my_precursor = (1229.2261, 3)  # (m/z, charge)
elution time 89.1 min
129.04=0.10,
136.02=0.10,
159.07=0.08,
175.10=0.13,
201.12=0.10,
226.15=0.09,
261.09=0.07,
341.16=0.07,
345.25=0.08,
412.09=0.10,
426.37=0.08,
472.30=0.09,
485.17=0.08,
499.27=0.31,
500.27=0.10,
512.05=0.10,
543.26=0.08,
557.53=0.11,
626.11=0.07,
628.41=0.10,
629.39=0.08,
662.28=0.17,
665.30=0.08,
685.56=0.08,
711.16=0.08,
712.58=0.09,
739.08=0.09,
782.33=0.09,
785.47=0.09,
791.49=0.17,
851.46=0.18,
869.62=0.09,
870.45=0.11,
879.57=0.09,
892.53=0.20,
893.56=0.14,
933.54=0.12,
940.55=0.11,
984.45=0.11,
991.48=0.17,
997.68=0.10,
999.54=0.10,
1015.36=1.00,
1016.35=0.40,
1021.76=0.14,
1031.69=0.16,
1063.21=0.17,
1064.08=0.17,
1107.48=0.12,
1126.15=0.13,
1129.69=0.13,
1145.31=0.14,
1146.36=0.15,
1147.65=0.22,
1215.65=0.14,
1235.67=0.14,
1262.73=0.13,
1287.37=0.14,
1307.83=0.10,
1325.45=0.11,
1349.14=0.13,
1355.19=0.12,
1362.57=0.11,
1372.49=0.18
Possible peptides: {"YYRDSVAEEAADLDGEINLSTCYDVTEYPVQR with an M+1 precursor": 0.80, "YYRDSVAEEAADLDGEIN(+0.98)LSTCYDVTEYPVQR": 0.05}
Either deamidation, or the instrument picked a heavier isotope.
Neutral mass: 3684.656 Da (M+1 peak)
Identified fragments under the best match: immonium Y = 136.02; y1 = 175.10; y4 = 499.27; y4 isotope = 500.27; b9++ = 557.53; b11++ = 628.41; y5 = 662.28; y6 = 791.49; y7 = 892.53; y7 isotope = 893.56; b17-H2O++ = 940.55; b8 = 984.45; y8 = 991.48; y17++ = 1015.36; b19++ = 1063.21; y21++ = 1215.65; y11 = 1372.49

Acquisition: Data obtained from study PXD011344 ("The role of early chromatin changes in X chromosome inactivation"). Sampled organism(s): Mus musculus. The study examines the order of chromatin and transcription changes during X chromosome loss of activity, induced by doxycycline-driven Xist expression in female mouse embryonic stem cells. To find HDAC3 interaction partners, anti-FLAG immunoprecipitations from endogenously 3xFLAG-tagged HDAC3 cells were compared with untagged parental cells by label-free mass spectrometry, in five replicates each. The sample: strain: TX1072 female embryonic stem cell line or derived clone; material: embryonic stem cell nuclear extract; extract: anti-FLAG immunoprecipitation, on-bead digest. Digested with trypsin. Fragmentation: HCD; instrument: Orbitrap Fusion. Expect fragment mass errors of up to 0.5 m/z.